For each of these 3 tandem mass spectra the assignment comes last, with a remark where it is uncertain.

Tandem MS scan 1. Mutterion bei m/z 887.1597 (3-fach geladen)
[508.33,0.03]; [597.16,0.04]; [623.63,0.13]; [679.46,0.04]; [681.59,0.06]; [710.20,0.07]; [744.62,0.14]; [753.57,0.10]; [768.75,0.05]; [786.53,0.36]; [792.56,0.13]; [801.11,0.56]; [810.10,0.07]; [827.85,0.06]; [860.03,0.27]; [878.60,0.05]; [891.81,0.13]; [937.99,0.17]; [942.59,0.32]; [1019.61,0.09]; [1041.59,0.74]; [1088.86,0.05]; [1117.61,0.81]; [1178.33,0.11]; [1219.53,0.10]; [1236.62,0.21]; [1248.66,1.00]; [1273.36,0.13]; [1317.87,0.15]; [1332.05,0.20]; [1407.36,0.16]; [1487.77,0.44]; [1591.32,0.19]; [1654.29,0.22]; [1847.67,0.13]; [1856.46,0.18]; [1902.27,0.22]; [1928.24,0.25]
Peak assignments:
  1248.66 b8
  1117.61 b7
  1041.59 y7
  801.11 b12-H2O++
  1487.77 b11-H2O
  786.53 y4
  942.59 y6
  937.99 b15++
  744.62 b11-H2O++
  792.56 b4
  623.63 y3
  891.81 b5
  753.57 b11++
  710.20 b10++
  810.10 b12++
  681.59 b9++
  679.46 b3
  508.33 y2
Potential peptides:
* (itraq8)-NM(ox)IIVPEMIGSIVGVYN(deam)GK(itraq8) (low, 55%)

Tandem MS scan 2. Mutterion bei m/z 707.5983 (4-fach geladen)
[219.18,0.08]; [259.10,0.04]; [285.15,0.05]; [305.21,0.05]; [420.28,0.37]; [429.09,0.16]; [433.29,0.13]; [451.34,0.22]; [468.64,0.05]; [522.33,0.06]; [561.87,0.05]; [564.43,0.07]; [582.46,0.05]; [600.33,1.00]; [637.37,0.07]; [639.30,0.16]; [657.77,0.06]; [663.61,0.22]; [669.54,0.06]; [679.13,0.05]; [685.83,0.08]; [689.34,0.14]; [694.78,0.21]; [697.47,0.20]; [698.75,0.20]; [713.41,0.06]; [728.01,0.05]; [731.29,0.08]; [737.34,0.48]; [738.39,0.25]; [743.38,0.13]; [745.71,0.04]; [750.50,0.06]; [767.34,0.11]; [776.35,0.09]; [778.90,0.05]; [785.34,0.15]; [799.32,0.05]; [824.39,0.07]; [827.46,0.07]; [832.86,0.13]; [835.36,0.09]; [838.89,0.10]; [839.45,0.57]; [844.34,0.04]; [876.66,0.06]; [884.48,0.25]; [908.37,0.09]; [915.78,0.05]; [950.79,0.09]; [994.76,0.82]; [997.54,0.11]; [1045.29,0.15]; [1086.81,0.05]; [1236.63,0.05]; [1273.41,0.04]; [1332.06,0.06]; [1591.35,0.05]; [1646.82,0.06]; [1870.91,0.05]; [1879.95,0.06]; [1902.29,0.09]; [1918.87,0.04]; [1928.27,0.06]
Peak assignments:
  600.33 y2
  994.76 y15++
  839.45 b5
  737.34 y10++
  420.28 b5++
  884.48 y5
  451.34 y1
  639.30 b3
  785.34 b12++
  1045.29 y16++
  832.86 b13-H2O++
  433.29 b1
  997.54 y6
  838.89 y12++
  776.35 b12-H2O++
  827.46 y4
  713.41 y3
Potential peptides:
* (itraq8)-QC(mmts)GVTPSQDSDTLFLGNIC(mmts)K(itraq8) picked at isotope +1 (high, 99%)
Molecular formula: C105[13C]14H196N30[15N]2O38S4
Calculated monoisotopic mass: 2825.3682 Da

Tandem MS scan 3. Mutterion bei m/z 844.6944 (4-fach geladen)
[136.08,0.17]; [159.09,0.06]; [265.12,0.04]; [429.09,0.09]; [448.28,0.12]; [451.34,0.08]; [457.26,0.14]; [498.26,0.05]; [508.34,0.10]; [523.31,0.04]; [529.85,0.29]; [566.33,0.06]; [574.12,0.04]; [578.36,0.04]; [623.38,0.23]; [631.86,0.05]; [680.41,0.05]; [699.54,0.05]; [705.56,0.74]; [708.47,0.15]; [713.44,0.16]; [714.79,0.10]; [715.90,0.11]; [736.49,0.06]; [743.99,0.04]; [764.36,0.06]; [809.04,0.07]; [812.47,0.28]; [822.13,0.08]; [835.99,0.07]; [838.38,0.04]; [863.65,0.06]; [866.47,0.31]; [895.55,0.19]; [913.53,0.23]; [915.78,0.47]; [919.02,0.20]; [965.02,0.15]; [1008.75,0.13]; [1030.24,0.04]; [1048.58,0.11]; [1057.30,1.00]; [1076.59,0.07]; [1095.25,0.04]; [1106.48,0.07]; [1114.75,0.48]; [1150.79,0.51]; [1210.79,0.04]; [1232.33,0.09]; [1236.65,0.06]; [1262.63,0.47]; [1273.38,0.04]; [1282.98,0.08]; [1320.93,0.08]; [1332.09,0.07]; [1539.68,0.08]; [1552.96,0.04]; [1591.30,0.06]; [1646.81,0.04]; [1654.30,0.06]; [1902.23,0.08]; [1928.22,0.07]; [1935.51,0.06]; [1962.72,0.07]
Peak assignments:
  1057.30 y17++
  705.56 y17+++
  1150.79 y19++
  1114.75 y18++
  1262.63 b9
  915.78 y14++
  866.47 y13++
  812.47 b5
  623.38 y3
  913.53 b6
  895.55 b6-H2O
  136.08 Imm-Y
  713.44 b4
  457.26 b6++
  1008.75 y16++
  715.90 y10++
  1048.58 a7 or y17-H2O++
  508.34 y2
  1232.33 y20++
  451.34 y1
  1282.98 y21++
  822.13 y20+++
  1320.93 b22++
  1332.09 y22++
  809.04 y12++
  1076.59 b7
  736.49 y4
  566.33 b3
  631.86 b9++
  680.41 b10++
  1030.24 b17++
  743.99 y18+++
Potential peptides:
* (itraq8)-GFGFVTYADPSVVDSVIEDTHVIN(deam)GK(itraq8) (high, 98%)
Molecular formula: C139[13C]14H235N35[15N]2O48
Calculated monoisotopic mass: 3374.7496 Da
Error: -0.3 ppm

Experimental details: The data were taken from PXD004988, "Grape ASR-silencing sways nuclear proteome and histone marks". In terms of species, the sample is from Vitis vinifera. The study examines how RNAi knockdown of the grape ASR gene VvMSA affects the nuclear proteome of embryogenic cells. Nuclear proteins from wild-type and VvMSA-RNAi cells, four biological replicates each, were split into three sequential extraction fractions. Each fraction set was compared by iTRAQ 8-plex after SCX peptide fractionation. Sample details: strain: 41B embryogenic cell line; material: nuclei of embryogenic suspension cells; medium: half-strength MS medium with glycerol, maltose and naphthoxyacetic acid; extract: NaCl fraction (nucleosolic proteins); itraq mix: wild type (4 channels) and VvMSA-RNAi (4 channels). Cleavage enzyme: trypsin. The measurements were made on LTQ Orbitrap Velos. Fragment m/z values are accurate only to about 0.5.